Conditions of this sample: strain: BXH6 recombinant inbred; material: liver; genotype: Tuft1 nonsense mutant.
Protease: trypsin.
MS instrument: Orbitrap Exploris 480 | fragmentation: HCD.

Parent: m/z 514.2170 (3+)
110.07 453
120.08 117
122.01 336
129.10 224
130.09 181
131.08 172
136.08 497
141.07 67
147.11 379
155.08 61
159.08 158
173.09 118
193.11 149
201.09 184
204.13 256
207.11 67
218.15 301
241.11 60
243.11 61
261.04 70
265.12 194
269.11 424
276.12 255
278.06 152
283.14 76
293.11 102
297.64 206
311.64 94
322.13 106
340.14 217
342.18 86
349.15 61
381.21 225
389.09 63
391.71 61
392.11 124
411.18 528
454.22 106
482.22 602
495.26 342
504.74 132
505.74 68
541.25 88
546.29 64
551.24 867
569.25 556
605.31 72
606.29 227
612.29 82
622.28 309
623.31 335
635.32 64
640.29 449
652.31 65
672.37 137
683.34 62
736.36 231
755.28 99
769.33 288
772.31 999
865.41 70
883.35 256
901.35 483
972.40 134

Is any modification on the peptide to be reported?
Yes, it carries methylthio (MMTS) blocking on C9.

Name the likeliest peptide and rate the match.
HMAAASAEC[+45.9877]QNYAK
Assignment confidence: high, 99%
Other possibilities: none

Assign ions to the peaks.
147.11: y(1)+, 218.15: y(2)+, 381.21: y(3)+, 495.26: y(4)+, 623.31: y(5)+, 772.31: y(6)+, 901.35: y(7)+, 972.40: y(8)+, 269.11: b(2)+, 340.14: b(3)+, 411.18: b(4)+, 482.22: b(5)+, 569.25: b(6)+, 640.29: b(7)+, 769.33: b(8)+, 129.10: y(1)-H2O+, 130.09: y(1)-NH3+, 606.29: y(5)-NH3+, 755.28: y(6)-NH3+, 883.35: y(7)-H2O+, 322.13: b(3)-H2O+, 551.24: b(6)-H2O+, 276.12: b(6)-H2O++, 622.28: b(7)-H2O+, 311.64: b(7)-H2O++, 241.11: a(2)+, 454.22: a(5)+, 541.25: a(6)+, 612.29: a(7)+, 131.08: internal-AS-CO, 141.07: internal-AS-H2O, 159.08: internal-AS, 173.09: internal-AE-CO, 201.09: internal-AE, 243.11: internal-QN, 278.06: internal-C[+45.9877]Q, 349.15: internal-NYA, 392.11: internal-C[+45.9877]QN, 110.07: imm. H, 136.08: imm. Y

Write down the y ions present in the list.
y1, y2, y3, y4, y5, y6, y7 and y8.

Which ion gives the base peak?
It is y(6)+ at m/z 772.31: the last 6 residues (CQNYAK), charge 1+.